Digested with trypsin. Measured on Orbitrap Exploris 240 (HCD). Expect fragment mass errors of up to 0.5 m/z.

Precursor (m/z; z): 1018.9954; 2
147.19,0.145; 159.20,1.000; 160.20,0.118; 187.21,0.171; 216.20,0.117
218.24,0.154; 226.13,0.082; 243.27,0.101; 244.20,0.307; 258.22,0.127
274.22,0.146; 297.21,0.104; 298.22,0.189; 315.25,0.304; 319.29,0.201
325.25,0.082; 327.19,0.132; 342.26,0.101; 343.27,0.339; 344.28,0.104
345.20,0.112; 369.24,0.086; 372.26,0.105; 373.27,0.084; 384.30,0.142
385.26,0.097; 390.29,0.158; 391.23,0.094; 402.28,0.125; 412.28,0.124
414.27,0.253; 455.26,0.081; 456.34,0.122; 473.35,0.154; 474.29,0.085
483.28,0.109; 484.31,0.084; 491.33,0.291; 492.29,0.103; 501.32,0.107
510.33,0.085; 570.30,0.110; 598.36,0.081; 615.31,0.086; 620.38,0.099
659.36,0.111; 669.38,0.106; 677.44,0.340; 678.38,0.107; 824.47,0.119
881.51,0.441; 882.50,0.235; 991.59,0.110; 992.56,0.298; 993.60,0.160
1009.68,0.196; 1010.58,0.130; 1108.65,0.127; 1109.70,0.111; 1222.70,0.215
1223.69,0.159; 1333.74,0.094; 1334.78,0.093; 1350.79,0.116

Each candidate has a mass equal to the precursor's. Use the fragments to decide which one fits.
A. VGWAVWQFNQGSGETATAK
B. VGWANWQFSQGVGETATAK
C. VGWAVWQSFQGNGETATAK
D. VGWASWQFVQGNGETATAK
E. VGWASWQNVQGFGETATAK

The answer is E. Counting the matched b and y ions gives 10 for A, 10 for B, 10 for C, 12 for D and 16 for E.

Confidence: 99%
What each peak is:
* 147.19 = y1
* 218.24 = y2
* 319.29 = y3
* 390.29 = y4
* 491.33 = y5
* 620.38 = y6
* 677.44 = y7
* 824.47 = y8
* 881.51 = y9
* 1009.68 = y10
* 1108.65 = y11
* 1222.70 = y12
* 1350.79 = y13
* 343.27 = b3
* 414.27 = b4
* 501.32 = b5
* 372.26 = y4-H2O
* 991.59 = y10-H2O
* 992.56 = y10-NH3
* 1333.74 = y13-NH3
* 325.25 = b3-H2O
* 483.28 = b5-H2O
* 669.38 = b6-H2O
* 315.25 = a3
* 659.36 = a6
* 473.35 = a5 or y5-H2O
* 159.20 = imm. W
* 492.29 = y5 M+1
* 678.38 = y7 M+1
* 882.50 = y9 M+1
* 993.60 = y10-NH3 M+1
* 1109.70 = y11 M+1
* 1223.69 = y12 M+1
* 1334.78 = y13-NH3 M+1